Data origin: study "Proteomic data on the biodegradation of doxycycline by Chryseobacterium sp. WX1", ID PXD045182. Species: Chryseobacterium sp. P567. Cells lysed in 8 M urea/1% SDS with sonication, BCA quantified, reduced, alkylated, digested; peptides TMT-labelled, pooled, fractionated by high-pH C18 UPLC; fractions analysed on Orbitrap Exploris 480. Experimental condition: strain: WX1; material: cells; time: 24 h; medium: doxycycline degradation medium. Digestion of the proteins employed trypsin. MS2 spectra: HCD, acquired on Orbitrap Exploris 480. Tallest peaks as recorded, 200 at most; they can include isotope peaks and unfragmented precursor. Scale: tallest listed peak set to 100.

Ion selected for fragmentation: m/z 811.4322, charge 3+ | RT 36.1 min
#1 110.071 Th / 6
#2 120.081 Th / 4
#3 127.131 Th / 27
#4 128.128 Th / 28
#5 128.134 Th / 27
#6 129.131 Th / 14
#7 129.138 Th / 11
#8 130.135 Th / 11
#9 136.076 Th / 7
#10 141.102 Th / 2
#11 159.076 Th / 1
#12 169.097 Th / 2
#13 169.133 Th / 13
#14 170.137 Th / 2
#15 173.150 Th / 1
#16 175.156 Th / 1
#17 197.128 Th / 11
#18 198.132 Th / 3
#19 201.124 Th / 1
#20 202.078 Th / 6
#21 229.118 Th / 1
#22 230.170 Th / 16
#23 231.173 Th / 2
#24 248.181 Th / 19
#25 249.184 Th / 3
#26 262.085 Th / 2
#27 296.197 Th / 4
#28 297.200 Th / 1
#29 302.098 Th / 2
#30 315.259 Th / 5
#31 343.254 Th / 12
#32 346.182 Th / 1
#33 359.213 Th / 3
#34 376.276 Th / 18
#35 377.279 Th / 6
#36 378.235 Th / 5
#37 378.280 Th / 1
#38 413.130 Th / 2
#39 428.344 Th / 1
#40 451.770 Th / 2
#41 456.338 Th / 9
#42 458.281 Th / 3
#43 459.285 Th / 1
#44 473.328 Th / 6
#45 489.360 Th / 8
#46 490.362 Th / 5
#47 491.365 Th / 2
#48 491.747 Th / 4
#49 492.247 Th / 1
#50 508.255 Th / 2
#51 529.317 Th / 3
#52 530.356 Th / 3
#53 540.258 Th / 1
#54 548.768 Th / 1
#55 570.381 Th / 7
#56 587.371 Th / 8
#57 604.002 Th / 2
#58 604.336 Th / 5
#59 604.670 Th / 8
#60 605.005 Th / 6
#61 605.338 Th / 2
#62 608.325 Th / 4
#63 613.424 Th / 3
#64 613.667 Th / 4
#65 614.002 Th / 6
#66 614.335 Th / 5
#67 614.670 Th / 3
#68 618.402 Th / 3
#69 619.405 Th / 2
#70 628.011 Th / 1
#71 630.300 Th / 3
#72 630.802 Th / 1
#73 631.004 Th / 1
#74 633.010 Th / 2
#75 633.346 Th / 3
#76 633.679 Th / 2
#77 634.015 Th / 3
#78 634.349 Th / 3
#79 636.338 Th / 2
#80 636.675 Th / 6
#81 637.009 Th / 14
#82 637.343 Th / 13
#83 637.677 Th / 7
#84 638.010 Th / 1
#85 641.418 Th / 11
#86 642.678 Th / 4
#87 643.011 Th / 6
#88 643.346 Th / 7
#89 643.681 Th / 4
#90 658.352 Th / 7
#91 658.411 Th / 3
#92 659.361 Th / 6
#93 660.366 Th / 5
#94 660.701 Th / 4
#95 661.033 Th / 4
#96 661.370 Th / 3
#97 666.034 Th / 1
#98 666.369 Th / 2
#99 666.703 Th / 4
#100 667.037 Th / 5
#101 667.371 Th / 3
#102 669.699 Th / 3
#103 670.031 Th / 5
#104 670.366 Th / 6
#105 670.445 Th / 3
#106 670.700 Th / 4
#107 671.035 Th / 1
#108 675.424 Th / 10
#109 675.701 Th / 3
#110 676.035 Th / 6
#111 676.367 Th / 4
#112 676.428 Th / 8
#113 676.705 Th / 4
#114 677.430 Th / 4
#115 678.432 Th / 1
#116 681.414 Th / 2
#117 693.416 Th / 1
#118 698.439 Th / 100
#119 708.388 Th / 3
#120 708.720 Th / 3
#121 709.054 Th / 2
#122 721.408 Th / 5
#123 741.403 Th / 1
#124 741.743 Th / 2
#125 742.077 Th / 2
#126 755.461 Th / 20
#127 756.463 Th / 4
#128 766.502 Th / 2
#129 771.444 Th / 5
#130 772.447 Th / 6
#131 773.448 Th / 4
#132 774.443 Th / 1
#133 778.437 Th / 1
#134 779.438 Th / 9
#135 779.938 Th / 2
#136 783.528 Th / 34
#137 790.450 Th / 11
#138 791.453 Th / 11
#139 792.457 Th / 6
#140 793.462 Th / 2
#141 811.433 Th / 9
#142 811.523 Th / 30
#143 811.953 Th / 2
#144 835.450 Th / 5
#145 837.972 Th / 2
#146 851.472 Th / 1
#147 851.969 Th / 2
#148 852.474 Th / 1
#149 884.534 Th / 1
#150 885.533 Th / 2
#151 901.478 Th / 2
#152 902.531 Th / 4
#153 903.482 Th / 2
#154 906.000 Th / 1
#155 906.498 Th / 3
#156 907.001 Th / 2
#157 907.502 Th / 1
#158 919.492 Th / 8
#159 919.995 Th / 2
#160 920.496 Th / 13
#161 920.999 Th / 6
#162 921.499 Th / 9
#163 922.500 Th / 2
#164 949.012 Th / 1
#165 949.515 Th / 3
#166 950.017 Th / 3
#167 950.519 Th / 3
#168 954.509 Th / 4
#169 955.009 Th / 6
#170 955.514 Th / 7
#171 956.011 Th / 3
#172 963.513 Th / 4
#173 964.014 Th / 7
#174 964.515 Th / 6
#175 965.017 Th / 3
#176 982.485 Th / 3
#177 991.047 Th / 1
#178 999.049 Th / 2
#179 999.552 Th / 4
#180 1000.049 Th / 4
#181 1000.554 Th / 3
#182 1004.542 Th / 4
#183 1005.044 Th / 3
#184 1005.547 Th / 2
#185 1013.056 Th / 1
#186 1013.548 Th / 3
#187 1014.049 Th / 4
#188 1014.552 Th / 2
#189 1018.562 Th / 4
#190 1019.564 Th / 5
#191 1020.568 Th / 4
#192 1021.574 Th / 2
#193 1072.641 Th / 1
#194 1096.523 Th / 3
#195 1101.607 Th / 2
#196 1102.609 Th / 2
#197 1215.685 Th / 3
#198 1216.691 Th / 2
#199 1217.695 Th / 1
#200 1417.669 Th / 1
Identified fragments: y1+ 376.276; y2+ 473.328; y4+ 587.371; y5+ 658.411; y6+ 755.461; y6++ 378.235; y7+ 902.531; y7++ 451.770; y9+ 1072.641; b3+ 608.325; b4+ 721.408; b5+ 835.450; b6+ 982.485; b7+ 1096.523; b10+ 1417.669; a4+ 693.416; precursor+++ 811.433; imm F 120.081; imm Y 136.076; cleaved tag 230.170; reporter 127.131; reporter 128.128; reporter 128.134; reporter 129.131; reporter 129.138; reporter 130.135; cleaved tag M+1 231.173; y1+ M+1 377.279; y1+ M+2 378.280; y6+ M+1 756.463
Best hit: (+229.16)-YTNINM(+15.99)NYTGIFPAGGPK(+229.16)
Estimated confidence: 90%
Calculated monoisotopic mass: 2431.2612 Da; Matched intensity: 24%; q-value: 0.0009; Precursor neutral mass: 2431.275 Da; Residues the ladder does not order: Y1-N3, Y8-T9